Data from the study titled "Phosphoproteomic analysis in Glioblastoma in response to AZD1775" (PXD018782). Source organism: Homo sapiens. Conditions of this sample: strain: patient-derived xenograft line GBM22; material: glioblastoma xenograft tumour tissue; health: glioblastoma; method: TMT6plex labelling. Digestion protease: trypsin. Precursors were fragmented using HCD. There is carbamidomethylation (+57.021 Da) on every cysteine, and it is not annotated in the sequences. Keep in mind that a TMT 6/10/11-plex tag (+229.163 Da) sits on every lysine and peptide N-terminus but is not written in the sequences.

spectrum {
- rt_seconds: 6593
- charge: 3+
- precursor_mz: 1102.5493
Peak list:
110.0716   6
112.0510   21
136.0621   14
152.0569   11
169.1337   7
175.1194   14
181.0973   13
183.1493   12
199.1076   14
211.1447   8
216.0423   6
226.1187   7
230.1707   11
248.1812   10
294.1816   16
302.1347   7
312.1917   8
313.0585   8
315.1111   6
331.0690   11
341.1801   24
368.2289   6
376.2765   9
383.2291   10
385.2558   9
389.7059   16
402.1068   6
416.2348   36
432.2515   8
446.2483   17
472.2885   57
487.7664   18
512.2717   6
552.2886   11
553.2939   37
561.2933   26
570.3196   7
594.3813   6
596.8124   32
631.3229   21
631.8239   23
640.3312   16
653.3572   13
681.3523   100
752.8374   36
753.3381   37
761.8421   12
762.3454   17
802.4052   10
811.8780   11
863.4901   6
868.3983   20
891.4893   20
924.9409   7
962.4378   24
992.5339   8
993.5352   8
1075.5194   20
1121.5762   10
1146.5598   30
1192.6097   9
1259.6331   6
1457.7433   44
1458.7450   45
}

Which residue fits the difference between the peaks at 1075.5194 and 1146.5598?
The two peaks differ by 71.0404; this matches alanine (A), residue mass 71.0371.

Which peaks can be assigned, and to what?
175.1194: y(1) +R, 385.2558: y(3) +PL, 472.2885: y(4) +S, 802.4052: y(7) +NTD, 962.4378: y(8) +C, 1075.5194: y(9) +L, 1146.5598: y(10) +A, 1259.6331: y(11) +I, 1457.7433: y(13) +PT, 416.2348: b(2) +AD, 553.2939: b(3) +H, 681.3523: b(4) +Q, 341.1801: b(4)²⁺, 389.7059: b(5)²⁺ +P, 891.4893: b(6) +L, 446.2483: b(6)²⁺, 992.5339: b(7) +T, 1121.5762: b(8) +E, 561.2933: b(8)²⁺, 1192.6097: b(9) +A, 596.8124: b(9)²⁺, 640.3312: b(10)²⁺ +S, 761.8421: b(11)²⁺ +Y[Phospho], 868.3983: b(13)²⁺ +VN, 924.9409: b(14)²⁺ +L, 368.2289: y(3)-NH3, 487.7664: b(7)-H2O²⁺, 552.2886: b(8)-H2O²⁺, 631.3229: b(10)-H2O²⁺, 752.8374: b(11)-H2O²⁺, 653.3572: a(4), 863.4901: a(6), 181.0973: PT-H2O internal, 183.1493: PL-CO internal, 199.1076: PT internal, 211.1447: PL internal, 226.1187: QP internal, 294.1816: PLT-H2O internal, 302.1347: TEA internal, 312.1917: PLT internal, 313.0585: SY[Phospho]-H2O internal, 331.0690: SY[Phospho] internal, 383.2291: PTIA internal, 402.1068: ASY[Phospho] internal, 512.2717: PLTEA internal, 110.0716: imm H, 216.0423: imm Y(ph), 230.1707: whole tag, 631.8239: b(10)-H2O²⁺ iso1, 753.3381: b(11)-H2O²⁺ iso1, 762.3454: b(11)²⁺ iso1, 993.5352: b(7) iso1, 1458.7450: y(13) iso1

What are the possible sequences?
ADHQPLTEASY[Phospho]VNLPTIALCNTDSPLR, 95%

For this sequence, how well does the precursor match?
Theoretical m/z = 1102.5407, thus error = +7.8 ppm.

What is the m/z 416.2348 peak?
What appears at m/z 416.2348 is b(2), namely the first 2 residues (AD), charge 1+.

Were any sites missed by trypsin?
There are none.